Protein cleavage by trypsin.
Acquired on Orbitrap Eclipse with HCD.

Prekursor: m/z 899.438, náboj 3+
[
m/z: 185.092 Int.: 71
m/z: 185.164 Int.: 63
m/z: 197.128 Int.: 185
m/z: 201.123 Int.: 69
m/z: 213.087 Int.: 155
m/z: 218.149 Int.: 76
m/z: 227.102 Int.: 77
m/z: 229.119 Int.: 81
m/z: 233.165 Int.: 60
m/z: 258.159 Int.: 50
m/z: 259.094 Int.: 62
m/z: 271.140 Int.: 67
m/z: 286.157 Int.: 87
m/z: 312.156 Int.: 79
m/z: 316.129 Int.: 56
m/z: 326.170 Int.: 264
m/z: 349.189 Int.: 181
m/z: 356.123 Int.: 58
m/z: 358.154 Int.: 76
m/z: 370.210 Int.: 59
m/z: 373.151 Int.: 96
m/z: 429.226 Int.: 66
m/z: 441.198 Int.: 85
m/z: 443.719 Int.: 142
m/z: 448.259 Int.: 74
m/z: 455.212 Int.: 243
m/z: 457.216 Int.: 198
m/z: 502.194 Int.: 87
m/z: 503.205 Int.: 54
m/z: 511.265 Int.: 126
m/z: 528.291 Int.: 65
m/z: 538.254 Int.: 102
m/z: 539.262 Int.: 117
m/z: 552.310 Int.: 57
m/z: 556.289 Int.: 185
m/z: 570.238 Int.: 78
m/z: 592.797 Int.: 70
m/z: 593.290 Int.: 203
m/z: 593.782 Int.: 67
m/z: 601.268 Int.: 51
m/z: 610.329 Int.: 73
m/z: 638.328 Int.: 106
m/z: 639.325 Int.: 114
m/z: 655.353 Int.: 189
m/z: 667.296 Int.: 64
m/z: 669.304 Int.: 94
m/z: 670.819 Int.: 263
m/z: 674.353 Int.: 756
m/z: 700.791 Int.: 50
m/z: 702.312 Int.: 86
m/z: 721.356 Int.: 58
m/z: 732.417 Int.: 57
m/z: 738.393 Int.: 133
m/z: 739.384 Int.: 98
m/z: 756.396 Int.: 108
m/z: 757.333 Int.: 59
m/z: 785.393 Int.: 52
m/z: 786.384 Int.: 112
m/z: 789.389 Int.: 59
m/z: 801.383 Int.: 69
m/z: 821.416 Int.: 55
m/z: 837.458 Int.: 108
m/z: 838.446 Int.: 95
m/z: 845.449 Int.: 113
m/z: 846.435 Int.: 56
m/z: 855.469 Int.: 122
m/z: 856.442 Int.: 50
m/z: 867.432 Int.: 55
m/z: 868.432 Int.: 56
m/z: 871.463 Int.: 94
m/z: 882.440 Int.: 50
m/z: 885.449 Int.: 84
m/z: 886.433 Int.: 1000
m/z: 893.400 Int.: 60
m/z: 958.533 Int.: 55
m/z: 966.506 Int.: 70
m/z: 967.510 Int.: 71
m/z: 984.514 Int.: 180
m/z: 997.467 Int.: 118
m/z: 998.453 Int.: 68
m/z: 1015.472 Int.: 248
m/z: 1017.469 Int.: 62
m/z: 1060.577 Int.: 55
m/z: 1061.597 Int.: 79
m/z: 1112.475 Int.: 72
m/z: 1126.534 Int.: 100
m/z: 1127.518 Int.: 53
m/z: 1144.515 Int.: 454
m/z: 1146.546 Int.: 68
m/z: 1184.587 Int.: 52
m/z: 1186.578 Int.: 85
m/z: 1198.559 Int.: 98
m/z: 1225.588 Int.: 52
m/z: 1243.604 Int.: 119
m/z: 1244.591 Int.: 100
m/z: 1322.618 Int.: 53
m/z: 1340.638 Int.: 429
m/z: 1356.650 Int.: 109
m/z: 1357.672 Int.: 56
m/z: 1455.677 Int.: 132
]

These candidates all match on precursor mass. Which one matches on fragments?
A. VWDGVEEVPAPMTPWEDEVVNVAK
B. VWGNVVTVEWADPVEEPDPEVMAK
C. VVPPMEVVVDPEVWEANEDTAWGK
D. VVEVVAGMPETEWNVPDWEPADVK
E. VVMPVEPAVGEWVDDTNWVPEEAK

B: VWGNVVTVEWADPVEEPDPEVMAK. Matched b and y ions by option: 2 for A, 21 for B, 0 for C, 1 for D and 2 for E.

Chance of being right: 99%
Annotation: 218.149: y2 +AK, 349.189: y3 +M, 448.259: y4 +V, 674.353: y6 +PE, 789.389: y7 +D, 886.433: y8 +P, 443.719: y8^2+, 1015.472: y9 +E, 1144.515: y10 +E, 1243.604: y11 +V, 1340.638: y12 +P, 670.819: y12^2+, 1455.677: y13 +D, 286.157: b2 +VW, 457.216: b4 +GN, 556.289: b5 +V, 655.353: b6 +V, 756.396: b7 +T, 855.469: b8 +V, 984.514: b9 +E, 1356.650: b12 +WAD, 201.123: y2-NH3, 868.432: y8-H2O, 997.467: y9-H2O, 998.453: y9-NH3, 1225.588: y11-H2O, 1322.618: y12-H2O, 539.262: b5-NH3, 638.328: b6-NH3, 738.393: b7-H2O, 739.384: b7-NH3, 837.458: b8-H2O, 838.446: b8-NH3, 966.506: b9-H2O, 258.159: a2, 429.226: a4, 528.291: a5, 185.092: int DP-CO, 197.128: int PV, 213.087: int DP, 227.102: int EP, 229.119: int VE, 259.094: int EE, 271.140: int GNV, 312.156: int DPV, 316.129: int EW, 326.170: int PVE, 370.210: int GNVV, 373.151: int WAD, 441.198: int DPVE, 455.212: int PVEE, 502.194: int EWAD, 667.296: int PVEEPD, 967.510: b9-H2O iso1